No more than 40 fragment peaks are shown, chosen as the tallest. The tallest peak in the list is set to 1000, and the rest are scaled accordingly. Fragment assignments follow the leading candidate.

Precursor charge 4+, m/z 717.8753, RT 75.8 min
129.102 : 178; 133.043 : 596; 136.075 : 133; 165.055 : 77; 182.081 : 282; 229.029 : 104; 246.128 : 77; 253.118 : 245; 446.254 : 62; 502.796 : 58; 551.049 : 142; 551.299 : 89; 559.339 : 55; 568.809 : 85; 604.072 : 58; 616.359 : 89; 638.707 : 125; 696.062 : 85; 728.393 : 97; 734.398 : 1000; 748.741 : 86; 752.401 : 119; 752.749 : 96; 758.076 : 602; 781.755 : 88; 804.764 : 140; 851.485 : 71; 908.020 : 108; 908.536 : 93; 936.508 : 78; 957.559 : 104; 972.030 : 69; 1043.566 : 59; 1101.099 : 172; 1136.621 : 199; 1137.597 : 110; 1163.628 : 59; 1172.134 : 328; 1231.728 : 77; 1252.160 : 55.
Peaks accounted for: 182.081 (y1), 253.118 (y2), 446.254 (b8++), 502.796 (b9++), 559.339 (b10++), 1231.728 (b11), 616.359 (b11++), 851.485 (b15++), 908.020 (b16++), 957.559 (b17++), 638.707 (b17+++), 1043.566 (b19++), 696.062 (b19+++), 1101.099 (b20++), 734.398 (b20+++), 1136.621 (b21++), 758.076 (b21+++), 1172.134 (b22++), 781.755 (b22+++), 1252.160 (b23++), 1163.628 (b22-NH3++), 133.043 (imm C(cam)), 136.075 (imm Y)
What it could be:
- SNKPIHTIILNPHVHLVGDDAAC[Carbamidomethyl]IAY (prob. 99%)
Modified residues: carbamidomethylation on C23; Precursor error: -1.1 ppm; Bond coverage: 14 of 25; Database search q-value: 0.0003; Peptide ends: one end was not made by the enzyme; Residues whose order the peaks leave open: S1-I8, P12-H15, G18-D19

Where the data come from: Sampled organism(s): Homo sapiens. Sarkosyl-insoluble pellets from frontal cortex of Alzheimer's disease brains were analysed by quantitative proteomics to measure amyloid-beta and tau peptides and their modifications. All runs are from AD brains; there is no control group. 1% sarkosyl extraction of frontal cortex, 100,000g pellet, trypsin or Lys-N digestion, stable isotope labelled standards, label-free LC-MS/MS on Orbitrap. Recorded for this sample: material: frontal cortex; clinical group: Alzheimer's disease. The peptides come from proteins digested with trypsin. Fragmentation: HCD; instrument: Orbitrap Eclipse.